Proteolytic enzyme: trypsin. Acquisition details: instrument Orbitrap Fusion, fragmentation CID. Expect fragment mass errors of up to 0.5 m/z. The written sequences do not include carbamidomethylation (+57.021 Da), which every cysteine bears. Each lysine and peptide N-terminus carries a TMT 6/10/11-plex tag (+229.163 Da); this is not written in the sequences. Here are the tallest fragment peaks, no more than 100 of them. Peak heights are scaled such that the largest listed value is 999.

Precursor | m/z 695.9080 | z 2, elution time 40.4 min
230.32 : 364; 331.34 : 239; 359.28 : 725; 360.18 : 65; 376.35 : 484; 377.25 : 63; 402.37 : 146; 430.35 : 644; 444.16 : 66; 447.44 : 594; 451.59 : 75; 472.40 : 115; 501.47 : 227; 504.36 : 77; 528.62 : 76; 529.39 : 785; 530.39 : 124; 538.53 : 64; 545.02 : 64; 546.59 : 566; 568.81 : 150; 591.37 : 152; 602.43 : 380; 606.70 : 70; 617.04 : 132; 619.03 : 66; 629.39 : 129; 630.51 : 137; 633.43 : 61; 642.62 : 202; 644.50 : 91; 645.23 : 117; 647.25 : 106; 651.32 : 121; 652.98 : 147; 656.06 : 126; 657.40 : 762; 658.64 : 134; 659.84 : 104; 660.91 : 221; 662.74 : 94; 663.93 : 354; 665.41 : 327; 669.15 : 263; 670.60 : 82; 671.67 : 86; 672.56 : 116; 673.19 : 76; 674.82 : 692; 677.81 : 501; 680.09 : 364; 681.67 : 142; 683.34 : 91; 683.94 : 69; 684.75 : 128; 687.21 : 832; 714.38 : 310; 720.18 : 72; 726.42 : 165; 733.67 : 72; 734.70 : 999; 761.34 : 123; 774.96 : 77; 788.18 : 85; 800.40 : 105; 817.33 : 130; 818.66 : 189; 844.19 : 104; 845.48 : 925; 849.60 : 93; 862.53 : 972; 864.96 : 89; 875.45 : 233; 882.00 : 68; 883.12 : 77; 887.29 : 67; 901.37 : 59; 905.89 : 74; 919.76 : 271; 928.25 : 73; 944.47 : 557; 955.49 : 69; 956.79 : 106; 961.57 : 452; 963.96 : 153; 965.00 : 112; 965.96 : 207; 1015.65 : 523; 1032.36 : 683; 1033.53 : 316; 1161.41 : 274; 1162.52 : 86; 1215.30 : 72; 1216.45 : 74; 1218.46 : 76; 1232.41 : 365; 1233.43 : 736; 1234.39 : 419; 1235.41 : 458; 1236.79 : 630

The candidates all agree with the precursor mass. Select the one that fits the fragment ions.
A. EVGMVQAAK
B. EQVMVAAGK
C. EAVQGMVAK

Best fit: C
Matched b and y ions: 6 for A, 7 for B and 16 for C.

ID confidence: 99%
Explained peaks: a1 331.34, b1 359.28, b1+i 360.18, y1 376.35, y1+i 377.25, a2 402.37, b2 430.35, y2 447.44, a3 501.47, b3 529.39, b3+i 530.39, y3 546.59, b4 657.40, prec-H2O(2+) 687.21, b5 714.38, y5 734.70, b6 845.48, y6 862.53, b7 944.47, y7 961.57, b8 1015.65